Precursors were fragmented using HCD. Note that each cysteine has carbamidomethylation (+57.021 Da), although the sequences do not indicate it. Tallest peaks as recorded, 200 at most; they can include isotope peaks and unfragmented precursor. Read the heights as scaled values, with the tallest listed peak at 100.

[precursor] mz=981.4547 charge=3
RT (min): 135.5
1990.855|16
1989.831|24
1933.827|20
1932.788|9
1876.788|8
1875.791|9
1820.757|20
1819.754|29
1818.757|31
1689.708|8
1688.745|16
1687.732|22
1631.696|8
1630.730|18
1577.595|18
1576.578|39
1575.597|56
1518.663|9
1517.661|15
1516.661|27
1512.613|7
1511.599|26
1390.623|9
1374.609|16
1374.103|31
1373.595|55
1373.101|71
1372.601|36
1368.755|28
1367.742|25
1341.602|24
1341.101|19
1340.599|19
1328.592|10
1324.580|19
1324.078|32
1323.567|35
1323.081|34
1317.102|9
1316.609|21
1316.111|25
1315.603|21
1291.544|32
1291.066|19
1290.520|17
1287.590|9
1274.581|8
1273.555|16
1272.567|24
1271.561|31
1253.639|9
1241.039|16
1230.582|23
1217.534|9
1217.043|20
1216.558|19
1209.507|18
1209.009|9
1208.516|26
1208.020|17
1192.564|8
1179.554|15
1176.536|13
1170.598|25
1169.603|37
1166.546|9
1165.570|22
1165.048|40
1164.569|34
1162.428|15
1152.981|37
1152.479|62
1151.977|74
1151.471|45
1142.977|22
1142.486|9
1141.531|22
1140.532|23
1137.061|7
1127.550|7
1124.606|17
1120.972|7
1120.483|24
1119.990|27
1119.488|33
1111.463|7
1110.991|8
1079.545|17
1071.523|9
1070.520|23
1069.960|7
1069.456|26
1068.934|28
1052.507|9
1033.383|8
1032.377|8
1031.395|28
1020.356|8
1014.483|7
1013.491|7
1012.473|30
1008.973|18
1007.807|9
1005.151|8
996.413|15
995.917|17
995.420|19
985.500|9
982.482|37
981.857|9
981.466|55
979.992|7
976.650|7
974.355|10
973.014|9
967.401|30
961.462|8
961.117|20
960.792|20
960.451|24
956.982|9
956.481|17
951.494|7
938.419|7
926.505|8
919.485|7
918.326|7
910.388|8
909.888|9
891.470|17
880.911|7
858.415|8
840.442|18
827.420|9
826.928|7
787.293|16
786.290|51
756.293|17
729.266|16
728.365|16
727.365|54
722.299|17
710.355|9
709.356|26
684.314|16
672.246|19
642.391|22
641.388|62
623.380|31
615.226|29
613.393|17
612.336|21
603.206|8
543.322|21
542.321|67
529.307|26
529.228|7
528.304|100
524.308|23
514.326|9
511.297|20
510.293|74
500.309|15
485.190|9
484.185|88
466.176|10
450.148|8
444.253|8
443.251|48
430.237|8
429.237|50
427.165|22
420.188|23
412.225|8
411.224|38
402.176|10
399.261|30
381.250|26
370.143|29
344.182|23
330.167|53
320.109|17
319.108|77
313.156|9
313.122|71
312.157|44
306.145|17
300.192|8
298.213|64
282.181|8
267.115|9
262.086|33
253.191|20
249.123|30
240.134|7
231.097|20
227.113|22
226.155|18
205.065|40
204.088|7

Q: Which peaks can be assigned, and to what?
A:
y2 +M[+15.9949]F	313.12
y3 +G	370.14
y4 +G	427.17
y5 +G	484.19
y6 +M	615.23
y7 +G	672.25
y8 +G	729.27
y9 +G	786.29
y11 +GM	974.36
y13 +MG	1162.43
y18	1575.60
y24++	1151.47
y25++ +I	1208.02
y27++ +TE	1323.08
y28++ +V	1372.60
b3 +VVV	298.21
b4 +T	399.26
b5 +E	528.30
b6 +I	641.39
b10	1124.61
b12 +KD	1367.74
b15++ +PGM	826.93
b18++ +GAM	956.48
b20++ +GG	1013.49
b24++	1164.57
b28++	1315.60
y2-CH4SO	249.12
y3-CH4SO	306.15
y5-CH4SO	420.19
y9-CH4SO	722.30
y18-CH4SO	1511.60
y24-H2O++	1142.49
y24-NH3++	1142.98
y27-CH4SO++	1291.07
y28-CH4SO++	1340.60
b4-H2O	381.25
b5-H2O	510.29
b6-H2O	623.38
b21-NH3++	1070.52
b23-NH3++	1127.55
a5	500.31
a6	613.39
GGM[+15.9949] internal	262.09
VVT-H2O internal	282.18
VVT internal	300.19
VTE-H2O internal	312.16
GGGM[+15.9949] internal	319.11
VTE internal	330.17
TEI internal	344.18
VVTE internal	429.24
VTEI internal	443.25
PKEEK internal	612.34
PKEEKD internal	727.37
GGGM[+15.9949] internal isotope	320.11
VVTE internal isotope	430.24
VTEI internal isotope	444.25
y5 isotope	485.19
b5-H2O isotope	511.30
b5 isotope	529.31
b6 isotope	642.39
PKEEKD internal isotope	728.37
y9 isotope	787.29
b18++ isotope	956.98
y24++ isotope	1151.98
y24++ 2nd isotope	1152.48
y24++ 3rd isotope	1152.98
y25++ isotope	1208.52
y25++ 2nd isotope	1209.01
y25++ 3rd isotope	1209.51
b28++ isotope	1316.11
b28++ 2nd isotope	1316.61
b28++ 3rd isotope	1317.10
y28-CH4SO++ isotope	1341.10
y28-CH4SO++ 2nd isotope	1341.60
b12 isotope	1368.76
y28++ isotope	1373.10
y28++ 2nd isotope	1373.60
y28++ 3rd isotope	1374.10
y18-CH4SO isotope	1512.61

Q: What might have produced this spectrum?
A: VVVTEIPKEEKDPGMGAMGGMGGGMGGGM[+15.9949]F
Est. probability: 0.90

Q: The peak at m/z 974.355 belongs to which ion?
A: You are looking at y11 at m/z 974.355, which corresponds to the last 11 residues (GMGGGMGGGMF), charge 1+.